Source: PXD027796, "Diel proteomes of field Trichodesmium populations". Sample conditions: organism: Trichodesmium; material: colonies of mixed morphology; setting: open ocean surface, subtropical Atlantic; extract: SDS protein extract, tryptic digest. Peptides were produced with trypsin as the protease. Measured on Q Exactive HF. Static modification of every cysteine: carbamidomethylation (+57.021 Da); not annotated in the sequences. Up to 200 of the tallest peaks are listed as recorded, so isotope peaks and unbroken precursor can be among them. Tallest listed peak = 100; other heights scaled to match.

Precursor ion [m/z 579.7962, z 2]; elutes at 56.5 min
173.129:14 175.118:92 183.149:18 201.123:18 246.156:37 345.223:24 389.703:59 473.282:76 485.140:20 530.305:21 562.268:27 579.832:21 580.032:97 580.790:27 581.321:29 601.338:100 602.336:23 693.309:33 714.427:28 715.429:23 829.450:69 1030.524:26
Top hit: GASNDLQQVAR
ID confidence: very high, 99%
PTMs: none; Chemical formula: C46H79N17O18; Theoretical neutral mass: 1157.5789 Da; Error: -0.9 ppm; Backbone bonds with an ion: 8 of 10; Measured neutral mass: 1157.578 Da; Peptide ends: one end was not made by the enzyme; Order not fixed by the main ion series: G1-A2, S3-N4
Peaks accounted for:
175.118: y(1)
246.156: y(2)
345.223: y(3)
473.282: y(4)
601.338: y(5)
602.336: y(5) isotope
714.427: y(6)
715.429: y(6) isotope
829.450: y(7)
1030.524: y(9)